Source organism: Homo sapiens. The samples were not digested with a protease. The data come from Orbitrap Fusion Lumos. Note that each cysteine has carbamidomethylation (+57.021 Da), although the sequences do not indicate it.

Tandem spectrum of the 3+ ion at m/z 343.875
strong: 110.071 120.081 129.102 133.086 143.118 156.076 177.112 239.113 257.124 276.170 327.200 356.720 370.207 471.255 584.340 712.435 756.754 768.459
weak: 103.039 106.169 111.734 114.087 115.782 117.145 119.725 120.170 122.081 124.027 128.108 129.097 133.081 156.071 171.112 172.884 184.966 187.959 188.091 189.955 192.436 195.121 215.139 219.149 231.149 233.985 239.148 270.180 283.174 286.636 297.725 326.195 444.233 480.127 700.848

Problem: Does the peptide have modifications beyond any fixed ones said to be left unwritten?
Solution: None to report.

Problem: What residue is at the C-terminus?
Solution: H, that is, histidine.

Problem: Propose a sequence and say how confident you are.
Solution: AVFKITLTH
Assignment confidence: 99%

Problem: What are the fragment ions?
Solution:
- 110.071: imm(H)
- 120.081: imm(F)
- 143.118: a2
- 156.076: y1
- 171.112: b2
- 215.139: internal IT
- 239.113: y2-H2O
- 257.124: y2
- 276.170: internal FK
- 356.720: y6^2
- 370.207: y3
- 471.255: y4
- 584.340: y5
- 712.435: y6

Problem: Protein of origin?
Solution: Kinesin-like protein KIF13B (KIF13B, Q9NQT8), residues 224 to 232.